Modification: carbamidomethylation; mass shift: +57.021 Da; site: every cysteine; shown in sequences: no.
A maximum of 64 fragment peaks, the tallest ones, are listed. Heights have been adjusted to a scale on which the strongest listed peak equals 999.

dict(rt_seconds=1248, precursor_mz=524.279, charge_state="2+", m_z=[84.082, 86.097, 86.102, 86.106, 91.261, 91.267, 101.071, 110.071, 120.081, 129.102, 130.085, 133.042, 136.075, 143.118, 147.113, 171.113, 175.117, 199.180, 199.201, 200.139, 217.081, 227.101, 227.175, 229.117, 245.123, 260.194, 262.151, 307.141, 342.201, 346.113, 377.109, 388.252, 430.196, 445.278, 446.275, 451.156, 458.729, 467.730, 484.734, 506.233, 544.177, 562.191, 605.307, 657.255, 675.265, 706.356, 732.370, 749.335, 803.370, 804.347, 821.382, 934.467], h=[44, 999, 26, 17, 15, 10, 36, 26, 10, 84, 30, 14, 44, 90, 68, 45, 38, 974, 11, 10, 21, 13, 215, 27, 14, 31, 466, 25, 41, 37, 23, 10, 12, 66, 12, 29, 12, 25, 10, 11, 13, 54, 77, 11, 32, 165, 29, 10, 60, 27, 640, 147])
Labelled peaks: 147.113 y1 +K; 260.194 y2 +I; 388.252 y3 +Q; 445.278 y4 +G; 605.307 y5 +C; 706.356 y6 +T; 821.382 y7 +D; 934.467 y8 +I; 467.730 y8(2+); 227.175 b2 +II; 342.201 b3 +D; 129.102 y1-H2O; 130.085 y1-NH3; 803.370 y7-H2O; 804.347 y7-NH3; 458.729 y8-H2O(2+); 199.180 a2; 217.081 int. DT; 229.117 int. ID; 377.109 int. DTC; 84.082 Imm-K-NH3; 86.097 Imm-L/I; 101.071 Imm-Q; 133.042 Imm-C(cam)
Proposed sequence: IIDTCGQIK (secure)
Modified residues: only the fixed ones | Bonds covered: 8 of 8 | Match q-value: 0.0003 | Order not fixed by the main ion series: none

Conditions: Source organism: Psylliodes chrysocephalus. Conditions of this sample: material: whole body, adult females (pool of 4). Enzyme used for proteolysis: trypsin. Spectra were acquired by HCD fragmentation; the instrument was Q Exactive.